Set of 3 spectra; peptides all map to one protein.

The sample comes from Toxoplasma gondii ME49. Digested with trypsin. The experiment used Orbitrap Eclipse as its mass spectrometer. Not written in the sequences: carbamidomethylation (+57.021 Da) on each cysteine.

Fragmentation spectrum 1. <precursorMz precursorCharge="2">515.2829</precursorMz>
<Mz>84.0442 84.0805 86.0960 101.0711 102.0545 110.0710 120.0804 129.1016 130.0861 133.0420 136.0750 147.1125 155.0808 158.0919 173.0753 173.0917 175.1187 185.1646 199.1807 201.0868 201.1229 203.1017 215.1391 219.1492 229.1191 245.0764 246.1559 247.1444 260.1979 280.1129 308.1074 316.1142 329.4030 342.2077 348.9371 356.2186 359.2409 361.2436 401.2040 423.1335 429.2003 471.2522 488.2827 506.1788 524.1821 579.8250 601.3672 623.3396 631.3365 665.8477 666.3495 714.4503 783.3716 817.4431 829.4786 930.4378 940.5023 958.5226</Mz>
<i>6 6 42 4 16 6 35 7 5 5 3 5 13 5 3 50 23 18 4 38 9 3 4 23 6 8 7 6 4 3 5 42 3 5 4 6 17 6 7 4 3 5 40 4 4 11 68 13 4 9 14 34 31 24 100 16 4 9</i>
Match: AEDLLELAR
Est. probability: 99%
Peak annotations: 84.04 (imm E-H2O), 86.10 (imm L/I), 102.05 (imm E), 158.09 (y1-NH3), 173.09 (a2), 175.12 (y1), 201.09 (b2), 201.12 (internal DL-CO), 229.12 (internal DL), 245.08 (internal ED), 246.16 (y2), 316.11 (b3), 356.22 (internal LLE), 359.24 (y3), 401.20 (a4), 429.20 (b4), 471.25 (y4-NH3), 488.28 (y4), 601.37 (y5), 714.45 (y6), 829.48 (y7), 940.50 (y8-H2O), 958.52 (y8)

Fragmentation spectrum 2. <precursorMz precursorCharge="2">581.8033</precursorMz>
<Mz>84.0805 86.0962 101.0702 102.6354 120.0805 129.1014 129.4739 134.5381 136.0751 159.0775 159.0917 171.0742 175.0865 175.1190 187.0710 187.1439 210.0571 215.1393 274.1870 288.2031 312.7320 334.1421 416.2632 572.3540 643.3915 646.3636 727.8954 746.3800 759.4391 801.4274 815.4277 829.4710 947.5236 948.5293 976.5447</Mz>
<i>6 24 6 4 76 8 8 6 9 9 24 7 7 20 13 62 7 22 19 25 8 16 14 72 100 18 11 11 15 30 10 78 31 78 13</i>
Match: DAFWAGVLQR
Est. probability: 99%
Peak annotations: 86.10 (imm L/I), 101.07 (imm Q), 120.08 (imm F), 159.08 (a2), 159.09 (imm W), 175.12 (y1), 187.07 (b2), 334.14 (b3), 416.26 (y3), 572.35 (y5), 643.39 (y6), 829.47 (y7), 976.54 (y8)

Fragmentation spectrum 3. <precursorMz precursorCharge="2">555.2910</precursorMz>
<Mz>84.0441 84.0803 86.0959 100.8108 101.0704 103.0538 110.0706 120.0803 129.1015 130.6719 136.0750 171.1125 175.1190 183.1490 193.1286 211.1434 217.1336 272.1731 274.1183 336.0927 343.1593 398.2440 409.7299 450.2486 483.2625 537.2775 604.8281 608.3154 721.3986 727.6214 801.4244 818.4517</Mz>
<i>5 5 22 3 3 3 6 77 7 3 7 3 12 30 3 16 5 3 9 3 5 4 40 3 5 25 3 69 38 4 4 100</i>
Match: GSFPLASFQR
Est. probability: 99%
Peak annotations: 84.04 (imm Q-NH3), 86.10 (imm L/I), 101.07 (imm Q), 120.08 (imm F), 175.12 (y1), 183.15 (internal PL-CO), 211.14 (internal PL), 274.12 (b3-H2O), 409.73 (y7^2), 450.25 (y3), 483.26 (y8^2), 537.28 (y4), 608.32 (y5), 721.40 (y6), 801.42 (y7-NH3), 818.45 (y7)

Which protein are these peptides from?
CBF/Mak21 family protein (TGME49_319658, A0A125YPA7).

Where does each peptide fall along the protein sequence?
GSFPLASFQR (131-140), AEDLLELAR (223-231), DAFWAGVLQR (547-556).

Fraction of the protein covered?
29 of 674 residues, which is 4%.